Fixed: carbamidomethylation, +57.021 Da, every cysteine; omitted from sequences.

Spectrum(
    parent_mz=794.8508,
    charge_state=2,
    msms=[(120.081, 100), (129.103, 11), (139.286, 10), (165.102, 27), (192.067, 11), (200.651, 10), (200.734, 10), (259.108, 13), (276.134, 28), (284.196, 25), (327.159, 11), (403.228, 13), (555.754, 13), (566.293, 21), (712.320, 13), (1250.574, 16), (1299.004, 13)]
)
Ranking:
- FQENEM(ox)LDYQQK, 90%
Modifications: oxidation on M6; Molecular formula: C68H101N17O25S; Calculated monoisotopic mass: 1587.6875 Da; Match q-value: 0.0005; Protein match: Periplasmic chaperone for outer membrane proteins Skp (SAMN05444388_101223, A0A1M5G3C1); Observed mass: 1587.687 Da
Fragment matches: 120.08: imm F | 276.13: b2 | 566.29: y4 | 259.11: b2-17 | 712.32: y11-18(2+) | 403.23: y3 | 129.10: y1-18

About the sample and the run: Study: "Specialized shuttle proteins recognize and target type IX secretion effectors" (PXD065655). Source species: Flavobacterium johnsoniae. Experimental condition: strain: CJ1827 (streptomycin-resistant derivative of ATCC 17061); material: cell lysate; medium: Casitone Yeast Extract (CYE); extract: anti-GFP co-immunoprecipitation after DSSO cross-linking. The proteins had been digested by trypsin. Tandem mass spectra were obtained on Q Exactive Plus. Fragment m/z values are singly charged equivalents where a charge could be assigned, and as recorded otherwise.